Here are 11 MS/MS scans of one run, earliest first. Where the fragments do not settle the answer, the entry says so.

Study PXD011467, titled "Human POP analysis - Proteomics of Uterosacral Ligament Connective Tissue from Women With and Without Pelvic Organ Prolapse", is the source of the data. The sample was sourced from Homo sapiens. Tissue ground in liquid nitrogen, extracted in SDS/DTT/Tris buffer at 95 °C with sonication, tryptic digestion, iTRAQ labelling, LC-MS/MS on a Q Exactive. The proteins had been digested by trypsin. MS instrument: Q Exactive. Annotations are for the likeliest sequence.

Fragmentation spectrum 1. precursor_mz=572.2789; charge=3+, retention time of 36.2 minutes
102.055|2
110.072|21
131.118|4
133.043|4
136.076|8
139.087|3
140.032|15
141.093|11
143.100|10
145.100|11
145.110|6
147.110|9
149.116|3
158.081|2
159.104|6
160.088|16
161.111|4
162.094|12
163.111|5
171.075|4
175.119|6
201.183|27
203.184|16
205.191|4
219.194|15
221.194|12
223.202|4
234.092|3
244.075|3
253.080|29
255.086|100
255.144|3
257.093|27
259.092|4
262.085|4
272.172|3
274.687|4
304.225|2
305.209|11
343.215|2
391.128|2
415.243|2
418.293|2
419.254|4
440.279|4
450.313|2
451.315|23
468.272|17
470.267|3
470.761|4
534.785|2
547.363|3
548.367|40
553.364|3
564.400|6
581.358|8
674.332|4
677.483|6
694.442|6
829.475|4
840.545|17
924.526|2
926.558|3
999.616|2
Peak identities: no assignments
Likeliest peptide: unassigned

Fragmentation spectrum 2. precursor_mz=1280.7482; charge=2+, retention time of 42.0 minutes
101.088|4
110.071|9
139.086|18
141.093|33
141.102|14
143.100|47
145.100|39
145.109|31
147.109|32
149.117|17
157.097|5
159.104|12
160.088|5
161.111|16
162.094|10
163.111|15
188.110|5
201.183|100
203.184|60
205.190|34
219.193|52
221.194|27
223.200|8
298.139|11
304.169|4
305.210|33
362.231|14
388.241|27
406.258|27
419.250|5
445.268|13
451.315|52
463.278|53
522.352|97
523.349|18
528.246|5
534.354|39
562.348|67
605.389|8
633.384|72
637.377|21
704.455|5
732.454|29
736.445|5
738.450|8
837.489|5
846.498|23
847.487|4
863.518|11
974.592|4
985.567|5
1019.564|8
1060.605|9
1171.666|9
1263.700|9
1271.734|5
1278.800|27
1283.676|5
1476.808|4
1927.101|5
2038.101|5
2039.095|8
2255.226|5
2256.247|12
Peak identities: 451.315 = y1, 522.352 = y2, 637.377 = y3, 736.445 = y4, 837.489 = y5, 1927.101 = y12, 406.258 = b1, 463.278 = b2, 562.348 = b3, 633.384 = b4, 732.454 = b5, 846.498 = b6, 1278.800 = b7, 1019.564 = b14 2+, 445.268 = b2-H2O, 534.354 = a3, 605.389 = a4, 704.455 = a5, 1271.734 = p-NH3 2+, 157.097 = internal-GV, 298.139 = internal-PAE, 305.210 = intact tag
Likeliest peptide: (+304.21)-TGVAVNK(+304.21)PAEFTVDAK(+304.21) via the M+1 peak
Posterior probability: 99%

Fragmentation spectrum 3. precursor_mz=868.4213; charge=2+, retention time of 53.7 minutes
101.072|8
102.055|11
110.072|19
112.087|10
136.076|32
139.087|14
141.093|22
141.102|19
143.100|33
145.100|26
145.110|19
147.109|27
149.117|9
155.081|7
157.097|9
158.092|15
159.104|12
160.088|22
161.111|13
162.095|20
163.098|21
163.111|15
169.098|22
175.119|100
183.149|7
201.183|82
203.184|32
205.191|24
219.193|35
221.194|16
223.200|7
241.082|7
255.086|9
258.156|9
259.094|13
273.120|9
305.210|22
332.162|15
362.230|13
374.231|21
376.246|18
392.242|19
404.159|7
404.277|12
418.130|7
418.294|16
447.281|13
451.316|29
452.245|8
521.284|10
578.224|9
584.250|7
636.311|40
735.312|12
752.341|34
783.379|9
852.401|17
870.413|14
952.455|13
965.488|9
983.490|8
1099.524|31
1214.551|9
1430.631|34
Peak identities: 175.119 = y1, 584.250 = y4, 752.341 = y6, 952.455 = y8, 1099.524 = y9, 1214.551 = y10, 392.242 = b1, 521.284 = b2, 636.311 = b3, 783.379 = b4, 870.413 = b5, 983.490 = b6, 158.092 = y1-NH3, 273.120 = y2-NH3, 404.159 = y3-NH3, 735.312 = y6-NH3, 852.401 = b5-H2O, 965.488 = b6-H2O, 332.162 = internal-PAY, 578.224 = internal-PAYMD, 102.055 = E immonium, 112.087 = R-NH3 immonium, 136.076 = Y immonium, 305.210 = intact tag
Likeliest peptide: (+304.21)-SEDFSLPAYMDR via the M+1 peak
Posterior probability: 99%

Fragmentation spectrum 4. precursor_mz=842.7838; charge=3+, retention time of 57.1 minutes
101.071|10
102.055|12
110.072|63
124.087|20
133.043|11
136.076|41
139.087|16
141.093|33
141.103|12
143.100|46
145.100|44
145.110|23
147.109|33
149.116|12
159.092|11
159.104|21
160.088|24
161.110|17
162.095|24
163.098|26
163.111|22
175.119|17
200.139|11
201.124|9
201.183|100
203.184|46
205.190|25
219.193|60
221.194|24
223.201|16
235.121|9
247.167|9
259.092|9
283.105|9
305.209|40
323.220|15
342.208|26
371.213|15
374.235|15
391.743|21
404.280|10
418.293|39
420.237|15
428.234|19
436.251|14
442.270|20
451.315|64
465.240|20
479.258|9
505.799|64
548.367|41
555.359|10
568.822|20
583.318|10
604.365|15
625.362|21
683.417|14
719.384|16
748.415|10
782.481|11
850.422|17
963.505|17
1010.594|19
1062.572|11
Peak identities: 451.315 = y1, 548.367 = y2, 418.293 = b1, 719.384 = b4, 850.422 = b5, 963.505 = b6, 1062.572 = b7, 102.055 = E immonium, 110.072 = H immonium, 133.043 = C(cam) immonium, 136.076 = Y immonium, 305.209 = intact tag
Likeliest peptide: (+304.21)-IEGDMIVC(+57.02)AAYAHELPK(+304.21) via the M+1 peak
Posterior probability: 99%

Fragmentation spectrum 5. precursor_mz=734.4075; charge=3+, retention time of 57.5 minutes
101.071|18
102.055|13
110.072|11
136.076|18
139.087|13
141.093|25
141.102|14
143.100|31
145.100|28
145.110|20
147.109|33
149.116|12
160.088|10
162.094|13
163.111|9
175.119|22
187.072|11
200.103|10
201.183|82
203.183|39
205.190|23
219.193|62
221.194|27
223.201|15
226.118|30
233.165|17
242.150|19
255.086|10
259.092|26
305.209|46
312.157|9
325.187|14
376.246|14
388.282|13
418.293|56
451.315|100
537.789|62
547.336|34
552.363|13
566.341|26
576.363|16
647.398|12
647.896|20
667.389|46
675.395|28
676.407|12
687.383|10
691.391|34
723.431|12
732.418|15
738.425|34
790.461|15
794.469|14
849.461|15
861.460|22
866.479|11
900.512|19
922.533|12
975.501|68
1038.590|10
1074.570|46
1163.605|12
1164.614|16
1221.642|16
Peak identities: 451.315 = y1, 566.341 = y2, 667.389 = y3, 738.425 = y4, 866.479 = y5, 418.293 = b1, 547.336 = b2, 675.395 = b3, 732.418 = b4, 861.460 = b5, 975.501 = b6, 1074.570 = b7, 1221.642 = b8, 849.461 = y5-NH3, 647.398 = a3, 101.071 = Q immonium, 102.055 = E immonium, 305.209 = intact tag
Likeliest peptide: (+304.21)-LEQGENVFLQATDK(+304.21) via the M+1 peak
Posterior probability: 99%

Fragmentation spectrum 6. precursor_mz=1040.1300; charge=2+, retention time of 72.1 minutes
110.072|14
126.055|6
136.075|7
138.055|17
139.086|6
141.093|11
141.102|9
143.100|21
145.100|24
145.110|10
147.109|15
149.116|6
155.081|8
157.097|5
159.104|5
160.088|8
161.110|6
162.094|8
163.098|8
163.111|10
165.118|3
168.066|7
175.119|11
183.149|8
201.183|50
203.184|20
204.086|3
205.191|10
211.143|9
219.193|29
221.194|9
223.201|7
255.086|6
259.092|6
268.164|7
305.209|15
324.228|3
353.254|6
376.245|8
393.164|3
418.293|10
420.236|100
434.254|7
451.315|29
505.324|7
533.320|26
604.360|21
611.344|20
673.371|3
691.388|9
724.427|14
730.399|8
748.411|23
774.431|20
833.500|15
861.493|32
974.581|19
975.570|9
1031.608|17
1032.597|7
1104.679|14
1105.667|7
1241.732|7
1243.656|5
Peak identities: 451.315 = y1, 611.344 = y2, 724.427 = y3, 1104.679 = y7, 420.236 = b1, 533.320 = b2, 604.360 = b3, 691.388 = b4, 748.411 = b5, 861.493 = b6, 974.581 = b7, 1031.608 = b8, 1241.732 = b10, 673.371 = b4-H2O, 730.399 = b5-H2O, 505.324 = a2, 833.500 = a6, 155.081 = internal-GP, 183.149 = internal-PL-CO, 211.143 = internal-PL, 268.164 = internal-IGP, 324.228 = internal-PLI, 305.209 = intact tag
Likeliest peptide: (+304.21)-DIASGLIGPLIIC(+57.02)K(+304.21) via the M+1 peak
Posterior probability: 99%

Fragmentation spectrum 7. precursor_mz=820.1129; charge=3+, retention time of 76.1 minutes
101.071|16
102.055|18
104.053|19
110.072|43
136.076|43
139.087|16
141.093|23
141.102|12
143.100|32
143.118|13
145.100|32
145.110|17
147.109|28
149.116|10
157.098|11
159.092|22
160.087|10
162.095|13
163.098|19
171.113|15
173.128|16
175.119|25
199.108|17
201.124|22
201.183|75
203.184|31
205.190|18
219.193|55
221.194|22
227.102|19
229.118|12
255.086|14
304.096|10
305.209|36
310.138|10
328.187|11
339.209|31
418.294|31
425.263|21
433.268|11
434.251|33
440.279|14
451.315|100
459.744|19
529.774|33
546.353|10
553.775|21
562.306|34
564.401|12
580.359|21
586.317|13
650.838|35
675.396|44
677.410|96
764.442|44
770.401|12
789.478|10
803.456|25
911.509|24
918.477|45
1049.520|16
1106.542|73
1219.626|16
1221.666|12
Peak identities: 451.315 = y1, 580.359 = y2, 677.410 = y3, 339.209 = y3 2+, 764.442 = y4, 911.509 = y5, 434.251 = b1, 562.306 = b2, 675.396 = b3, 803.456 = b4, 918.477 = b5, 1049.520 = b6, 1106.542 = b7, 1219.626 = b8, 1221.666 = y8-NH3, 304.096 = internal-DMG, 328.187 = internal-LVD, 101.071 = Q immonium, 102.055 = E immonium, 104.053 = M immonium, 305.209 = intact tag
Likeliest peptide: (+304.21)-EQLQDMGLVDLFSPEK(+304.21) via the M+1 peak
Posterior probability: 99%

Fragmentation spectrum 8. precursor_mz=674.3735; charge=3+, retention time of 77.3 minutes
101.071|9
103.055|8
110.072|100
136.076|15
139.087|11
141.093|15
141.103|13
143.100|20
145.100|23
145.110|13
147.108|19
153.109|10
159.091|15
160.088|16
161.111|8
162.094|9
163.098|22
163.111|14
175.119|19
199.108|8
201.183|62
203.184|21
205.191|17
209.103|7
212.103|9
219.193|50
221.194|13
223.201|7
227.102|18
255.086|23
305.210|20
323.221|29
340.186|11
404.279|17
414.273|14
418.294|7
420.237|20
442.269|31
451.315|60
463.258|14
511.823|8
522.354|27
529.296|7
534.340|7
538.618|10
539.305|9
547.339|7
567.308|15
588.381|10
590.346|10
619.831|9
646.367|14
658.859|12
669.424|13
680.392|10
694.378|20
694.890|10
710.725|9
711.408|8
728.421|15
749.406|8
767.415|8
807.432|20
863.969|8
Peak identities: 175.119 = y1, 534.340 = y4, 728.421 = y6, 420.237 = b1, 567.308 = b2, 680.392 = b3, 749.406 = b4-H2O, 101.071 = Q immonium, 110.072 = H immonium, 305.210 = intact tag
Likeliest peptide: (+304.21)-DFISLGLQDGHLVFR
Posterior probability: 80%

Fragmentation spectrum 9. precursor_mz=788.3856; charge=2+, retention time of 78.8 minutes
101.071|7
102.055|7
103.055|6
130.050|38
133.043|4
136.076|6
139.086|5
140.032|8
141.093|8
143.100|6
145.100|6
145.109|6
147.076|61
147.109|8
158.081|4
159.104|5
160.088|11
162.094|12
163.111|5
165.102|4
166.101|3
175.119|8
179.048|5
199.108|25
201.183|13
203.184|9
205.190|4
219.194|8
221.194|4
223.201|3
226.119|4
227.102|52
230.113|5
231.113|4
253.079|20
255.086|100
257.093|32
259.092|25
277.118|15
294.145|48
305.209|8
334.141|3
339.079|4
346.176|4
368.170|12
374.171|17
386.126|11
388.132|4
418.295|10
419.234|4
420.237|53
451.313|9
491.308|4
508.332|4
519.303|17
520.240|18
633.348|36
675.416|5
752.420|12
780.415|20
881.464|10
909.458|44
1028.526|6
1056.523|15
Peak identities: 147.076 = y1, 294.145 = y2, 520.240 = y4, 420.237 = b1, 519.303 = b2, 633.348 = b3, 780.415 = b4, 909.458 = b5, 1056.523 = b6, 130.050 = y1-NH3, 277.118 = y2-NH3, 491.308 = a2, 752.420 = a4, 881.464 = a5, 1028.526 = a6, 374.171 = internal-EFP, 101.071 = Q immonium, 102.055 = E immonium, 305.209 = intact tag
Likeliest peptide: (+304.21)-DVNFEFPEFQ
Posterior probability: 99%

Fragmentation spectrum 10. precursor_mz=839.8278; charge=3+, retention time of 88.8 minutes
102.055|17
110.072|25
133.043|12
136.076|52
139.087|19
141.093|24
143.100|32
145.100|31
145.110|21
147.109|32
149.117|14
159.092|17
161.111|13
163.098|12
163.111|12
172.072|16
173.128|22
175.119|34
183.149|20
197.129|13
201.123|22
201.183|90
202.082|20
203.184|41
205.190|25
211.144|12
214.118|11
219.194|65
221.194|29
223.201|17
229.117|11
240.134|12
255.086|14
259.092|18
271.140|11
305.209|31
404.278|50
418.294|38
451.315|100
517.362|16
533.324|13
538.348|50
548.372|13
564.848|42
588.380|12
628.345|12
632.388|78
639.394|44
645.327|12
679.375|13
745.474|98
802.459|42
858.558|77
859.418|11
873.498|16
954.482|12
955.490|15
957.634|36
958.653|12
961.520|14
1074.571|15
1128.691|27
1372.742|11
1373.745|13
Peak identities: 451.315 = y1, 538.348 = y2, 639.394 = y3, 802.459 = y4, 873.498 = y5, 1074.571 = y7, 404.278 = b1, 517.362 = b2, 632.388 = b3, 745.474 = b4, 858.558 = b5, 957.634 = b6, 1128.691 = b8, 271.140 = internal-VNG, 136.076 = Y immonium, 305.209 = intact tag
Likeliest peptide: (+304.21)-VLDLIVNGISINSAYTSK(+304.21) via the M+2 peak
Posterior probability: 99%

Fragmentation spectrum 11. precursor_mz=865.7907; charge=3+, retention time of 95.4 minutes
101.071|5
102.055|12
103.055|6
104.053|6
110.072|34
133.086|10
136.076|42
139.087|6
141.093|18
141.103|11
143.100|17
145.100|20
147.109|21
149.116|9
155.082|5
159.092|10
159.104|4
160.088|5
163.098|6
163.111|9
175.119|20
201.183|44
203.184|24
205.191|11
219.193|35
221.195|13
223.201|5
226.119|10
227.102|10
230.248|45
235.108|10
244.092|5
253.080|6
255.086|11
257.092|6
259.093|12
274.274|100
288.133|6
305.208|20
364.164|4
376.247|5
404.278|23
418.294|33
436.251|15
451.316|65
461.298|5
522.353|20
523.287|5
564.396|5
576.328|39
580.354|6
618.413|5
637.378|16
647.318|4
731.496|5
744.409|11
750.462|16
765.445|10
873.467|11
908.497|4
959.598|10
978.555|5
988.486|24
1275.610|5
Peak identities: 451.316 = y1, 522.353 = y2, 637.378 = y3, 750.462 = y4, 404.278 = b1, 461.298 = b2, 576.328 = b3, 744.409 = b5, 873.467 = b6, 988.486 = b7, 1275.610 = b10-H2O, 102.055 = E immonium, 305.208 = intact tag
Likeliest peptide: (+304.21)-VGDPAEDFGTFFSAVIDAK(+304.21) via the M+1 peak
Posterior probability: 99%